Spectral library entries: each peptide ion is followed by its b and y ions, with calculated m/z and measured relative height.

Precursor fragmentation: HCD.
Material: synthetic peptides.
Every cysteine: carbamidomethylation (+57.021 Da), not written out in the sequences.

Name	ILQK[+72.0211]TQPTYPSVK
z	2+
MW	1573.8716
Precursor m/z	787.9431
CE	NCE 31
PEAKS
mz:147.113 ab:143 annotation:y1+
mz:227.175 ab:234 annotation:b2+
mz:246.181 ab:90 annotation:y2+
mz:333.213 ab:96 annotation:y3+
mz:355.234 ab:250 annotation:b3+
mz:396.219 ab:25 annotation:y7++
mz:430.266 ab:1000 annotation:y4+
mz:460.248 ab:10 annotation:y8++
mz:555.350 ab:164 annotation:b4+
mz:593.329 ab:189 annotation:y5+
mz:610.830 ab:34 annotation:y10++
mz:656.398 ab:51 annotation:b5+
mz:674.859 ab:58 annotation:y11++
mz:694.377 ab:31 annotation:y6+
mz:784.456 ab:55 annotation:b6+
mz:791.430 ab:804 annotation:y7+
mz:919.488 ab:125 annotation:y8+
mz:982.557 ab:8 annotation:b8+
mz:1020.536 ab:301 annotation:y9+
mz:1145.620 ab:12 annotation:b9+
mz:1220.652 ab:257 annotation:y10+
mz:1348.711 ab:62 annotation:y11+
mz:1461.795 ab:3 annotation:y12+

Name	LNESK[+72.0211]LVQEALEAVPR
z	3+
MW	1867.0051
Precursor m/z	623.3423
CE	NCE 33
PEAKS
mz:175.119 ab:211 annotation:y1+
mz:228.134 ab:219 annotation:b2+
mz:272.172 ab:357 annotation:y2+
mz:342.706 ab:54 annotation:y6++
mz:357.177 ab:188 annotation:b3+
mz:371.240 ab:259 annotation:y3+
mz:428.742 ab:36 annotation:b7++
mz:442.277 ab:825 annotation:y4+
mz:492.772 ab:55 annotation:b8++
mz:557.293 ab:124 annotation:b9++
mz:571.320 ab:1000 annotation:y5+
mz:644.325 ab:339 annotation:b5+
mz:684.404 ab:733 annotation:y6+
mz:755.441 ab:431 annotation:y7+
mz:757.409 ab:321 annotation:b6+
mz:856.477 ab:211 annotation:b7+
mz:884.484 ab:385 annotation:y8+
mz:984.536 ab:74 annotation:b8+
mz:1012.542 ab:291 annotation:y9+
mz:1111.611 ab:45 annotation:y10+
mz:1113.579 ab:85 annotation:b9+
mz:1184.616 ab:89 annotation:b10+

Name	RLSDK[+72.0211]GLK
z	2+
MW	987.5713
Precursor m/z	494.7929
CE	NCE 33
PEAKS
mz:147.113 ab:650 annotation:y1+
mz:260.197 ab:154 annotation:y2+
mz:270.192 ab:22 annotation:b2+
mz:317.218 ab:136 annotation:y3+
mz:336.687 ab:96 annotation:b5++
mz:357.224 ab:30 annotation:b3+
mz:365.198 ab:137 annotation:b6++
mz:472.251 ab:877 annotation:b4+
mz:517.334 ab:520 annotation:y4+
mz:672.367 ab:140 annotation:b5+
mz:719.393 ab:78 annotation:y6+
mz:729.389 ab:1000 annotation:b6+
mz:832.477 ab:67 annotation:y7+
mz:842.473 ab:626 annotation:b7+

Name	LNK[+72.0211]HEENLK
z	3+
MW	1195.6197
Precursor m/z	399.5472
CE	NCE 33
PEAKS
mz:147.113 ab:1000 annotation:y1+
mz:228.134 ab:99 annotation:b2+
mz:260.197 ab:274 annotation:y2+
mz:283.158 ab:22 annotation:b4++
mz:347.680 ab:30 annotation:b5++
mz:374.240 ab:230 annotation:y3+
mz:385.196 ab:403 annotation:y6++
mz:428.250 ab:45 annotation:b3+
mz:485.254 ab:253 annotation:y7++
mz:503.282 ab:269 annotation:y4+
mz:542.275 ab:199 annotation:y8++
mz:565.309 ab:27 annotation:b4+
mz:632.325 ab:565 annotation:y5+
mz:694.352 ab:38 annotation:b5+
mz:769.384 ab:822 annotation:y6+
mz:823.394 ab:124 annotation:b6+
mz:937.437 ab:107 annotation:b7+